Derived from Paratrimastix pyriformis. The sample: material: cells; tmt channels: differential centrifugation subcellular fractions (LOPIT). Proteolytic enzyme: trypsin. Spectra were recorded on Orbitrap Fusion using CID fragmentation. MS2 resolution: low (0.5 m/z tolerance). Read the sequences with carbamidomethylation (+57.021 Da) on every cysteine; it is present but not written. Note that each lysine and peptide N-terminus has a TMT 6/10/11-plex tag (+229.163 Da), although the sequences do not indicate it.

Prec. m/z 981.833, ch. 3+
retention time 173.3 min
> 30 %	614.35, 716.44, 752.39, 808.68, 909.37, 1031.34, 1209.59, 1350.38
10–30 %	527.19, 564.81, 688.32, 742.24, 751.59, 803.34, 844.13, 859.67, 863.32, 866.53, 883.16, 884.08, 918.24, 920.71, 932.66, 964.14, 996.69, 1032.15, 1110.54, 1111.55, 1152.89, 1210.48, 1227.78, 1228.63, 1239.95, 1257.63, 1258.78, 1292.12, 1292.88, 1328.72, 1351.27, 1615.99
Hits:
- VNGNQSIEGVFGAIAFNLDQLGNHAE [90%]
Mods: only the fixed ones
Calculated mass: 2942.4725 Da
Matched intensity: 53%
Bond coverage: 11 of 25
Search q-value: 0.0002
Species: Paratrimastix pyriformis
Neutral mass: 2942.477 Da
Residues the ladder does not order: V1-N4, Q5-G9, F11-G12, N17-L18, D19-Q20, G22-E26
Fragment matches:
| m/z | ion |
|---|---|
| 527.19 | y5 |
| 1110.54 | y10 |
| 1257.63 | y11 |
| 1328.72 | y12 |
| 614.35 | b4 |
| 564.81 | b9 2+ |
| 1227.78 | b10 |
| 716.44 | b12 2+ |
| 752.39 | b13 2+ |
| 1615.99 | b14 |
| 808.68 | b14 2+ |
| 844.13 | b15 2+ |
| 1031.34 | b18 2+ |
| 1152.89 | b20 2+ |
| 1111.55 | b9-NH3 |
| 1228.63 | b22-H2O 2+ |
| 1209.59 | b21 2+ or b10-H2O |